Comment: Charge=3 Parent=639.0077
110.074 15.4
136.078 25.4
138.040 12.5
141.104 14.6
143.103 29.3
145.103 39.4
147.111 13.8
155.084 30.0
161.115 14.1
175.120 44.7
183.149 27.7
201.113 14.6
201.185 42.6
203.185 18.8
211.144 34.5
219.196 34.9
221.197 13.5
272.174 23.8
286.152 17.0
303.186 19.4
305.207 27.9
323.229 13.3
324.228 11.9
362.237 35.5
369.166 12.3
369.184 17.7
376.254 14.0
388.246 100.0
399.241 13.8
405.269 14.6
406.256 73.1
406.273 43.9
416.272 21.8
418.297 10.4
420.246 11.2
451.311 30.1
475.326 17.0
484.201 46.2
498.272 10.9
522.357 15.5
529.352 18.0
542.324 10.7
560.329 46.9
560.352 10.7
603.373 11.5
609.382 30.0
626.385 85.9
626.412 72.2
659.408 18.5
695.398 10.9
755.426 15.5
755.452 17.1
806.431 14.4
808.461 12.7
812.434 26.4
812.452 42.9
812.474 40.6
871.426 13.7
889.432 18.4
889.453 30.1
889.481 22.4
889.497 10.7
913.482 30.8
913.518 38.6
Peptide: [+304.2054]-TPGVDDLTGEPLIQR
Probability: 50%
Lower-ranked matches: [+304.2054]-TPGVDDITGEPLIQR, 50%
I/L variants: identical fragment masses.
Fragment matches (top candidate): 175.120 is y1, 529.352 is y4, 755.452 is y6, 812.452 is y7, 913.518 is y8, 406.256 is b1, 560.329 is b3, 659.408 is b4, 889.453 is b6, 286.152 is y2-NH3, 399.241 is y3-NH3, 609.382 is y5-NH3, 542.324 is b3-H2O, 475.326 is a2, 324.228 is internal PLI

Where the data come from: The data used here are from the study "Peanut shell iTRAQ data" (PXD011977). Material from Arachis hypogaea was analysed. Recorded for this sample: run type: fraction series; material: shell; extract: high-pH reversed-phase peptide fraction; itraq channels: mixed treatment conditions. Proteins were proteolysed with trypsin. MS instrument: TripleTOF 5600.